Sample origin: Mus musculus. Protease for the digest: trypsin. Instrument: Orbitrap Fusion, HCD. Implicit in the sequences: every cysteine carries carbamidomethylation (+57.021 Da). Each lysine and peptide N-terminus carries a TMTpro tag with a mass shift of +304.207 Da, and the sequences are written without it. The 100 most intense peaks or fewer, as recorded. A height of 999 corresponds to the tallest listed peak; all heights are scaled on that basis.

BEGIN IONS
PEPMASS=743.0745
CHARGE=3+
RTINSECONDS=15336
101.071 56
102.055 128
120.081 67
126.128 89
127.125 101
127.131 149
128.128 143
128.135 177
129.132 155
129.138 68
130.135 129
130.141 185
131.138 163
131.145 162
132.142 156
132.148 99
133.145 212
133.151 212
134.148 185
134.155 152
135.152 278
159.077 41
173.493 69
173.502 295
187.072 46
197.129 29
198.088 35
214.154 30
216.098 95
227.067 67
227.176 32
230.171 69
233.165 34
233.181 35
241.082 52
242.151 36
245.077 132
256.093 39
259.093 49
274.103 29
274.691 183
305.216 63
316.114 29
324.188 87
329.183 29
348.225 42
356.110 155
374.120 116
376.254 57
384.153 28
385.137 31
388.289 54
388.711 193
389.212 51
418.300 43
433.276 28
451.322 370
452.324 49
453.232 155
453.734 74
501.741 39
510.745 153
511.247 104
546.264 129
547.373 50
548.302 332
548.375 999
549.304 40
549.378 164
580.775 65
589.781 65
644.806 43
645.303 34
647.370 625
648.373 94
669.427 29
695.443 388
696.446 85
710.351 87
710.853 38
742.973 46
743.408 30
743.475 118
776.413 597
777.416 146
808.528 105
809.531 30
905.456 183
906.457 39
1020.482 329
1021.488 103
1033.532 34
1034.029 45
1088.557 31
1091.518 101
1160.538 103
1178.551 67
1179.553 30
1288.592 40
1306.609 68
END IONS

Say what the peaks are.
451.32 = y1, 548.38 = y2, 274.69 = y2++, 695.44 = y3, 348.23 = y3++, 808.53 = y4, 376.25 = b1, 433.28 = b2, 548.30 = b3, 647.37 = b4, 776.41 = b5, 905.46 = b6, 1020.48 = b7, 1091.52 = b8, 1178.55 = b9, 1306.61 = b10, 1160.54 = b9-H2O, 1288.59 = b10-H2O, 159.08 = internal AS, 187.07 = internal DA, 198.09 = internal SQ-H2O, 214.15 = internal QL-CO, 216.10 = internal SQ, 227.07 = internal ED-H2O, 227.18 = internal LI, 241.08 = internal EE-H2O, 242.15 = internal QL, 245.08 = internal ED, 256.09 = internal DAS-H2O, 259.09 = internal EE, 274.10 = internal DAS, 316.11 = internal EDA, 329.18 = internal SQL, 356.11 = internal EED-H2O, 374.12 = internal EED, 101.07 = Q immonium, 102.06 = E immonium, 120.08 = F immonium, 305.22 = cleaved tag, 126.13 = reporter ion, 127.13 = reporter ion, 127.13 = reporter ion, 128.13 = reporter ion, 128.14 = reporter ion, 129.13 = reporter ion, 129.14 = reporter ion, 130.14 = reporter ion, 130.14 = reporter ion, 131.14 = reporter ion, 131.15 = reporter ion, 132.14 = reporter ion, 132.15 = reporter ion, 133.15 = reporter ion, 133.15 = reporter ion, 134.15 = reporter ion, 134.16 = reporter ion, 135.15 = reporter ion, 452.32 = y1 M+1, 549.30 = b3 M+1, 549.38 = y2 M+1, 648.37 = b4 M+1, 696.45 = y3 M+1, 777.42 = b5 M+1, 809.53 = y4 M+1, 906.46 = b6 M+1, 1021.49 = b7 M+1, 1179.55 = b9 M+1

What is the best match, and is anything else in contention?
AGDVEEDASQLIFPK
Conf.: very strong